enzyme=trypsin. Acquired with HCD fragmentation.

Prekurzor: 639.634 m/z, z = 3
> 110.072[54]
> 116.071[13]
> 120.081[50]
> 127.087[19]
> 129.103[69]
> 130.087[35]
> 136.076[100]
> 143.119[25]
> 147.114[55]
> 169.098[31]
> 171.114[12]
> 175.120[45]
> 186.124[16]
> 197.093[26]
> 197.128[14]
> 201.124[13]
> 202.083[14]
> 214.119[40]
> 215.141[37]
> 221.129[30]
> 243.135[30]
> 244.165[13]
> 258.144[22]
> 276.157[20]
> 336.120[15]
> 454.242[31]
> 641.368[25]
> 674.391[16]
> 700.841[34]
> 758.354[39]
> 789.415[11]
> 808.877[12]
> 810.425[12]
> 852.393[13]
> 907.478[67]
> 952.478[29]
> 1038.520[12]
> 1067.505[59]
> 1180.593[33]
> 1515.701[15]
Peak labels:
147.114: y1
276.157: y2
674.391: y5
789.415: y6
952.478: y7
1067.505: y8
1180.593: y9
700.841: y11(2+)
1515.701: y12
758.354: y12(2+)
808.877: y13(2+)
852.393: y14(2+)
214.119: b2
129.103: y1-H2O
130.087: y1-NH3
258.144: y2-H2O
197.093: b2-NH3
186.124: a2
202.083: NS internal
215.141: LE-CO internal
243.135: LE internal
336.120: N[+0.9840]GY internal
136.076: imm. Y
Suggested sequence: VNSTN[+0.9840]GYIDYDRLEEK, 99%
PTMs: deamidation on N5 | Calculated monoisotopic mass: 1915.8800 Da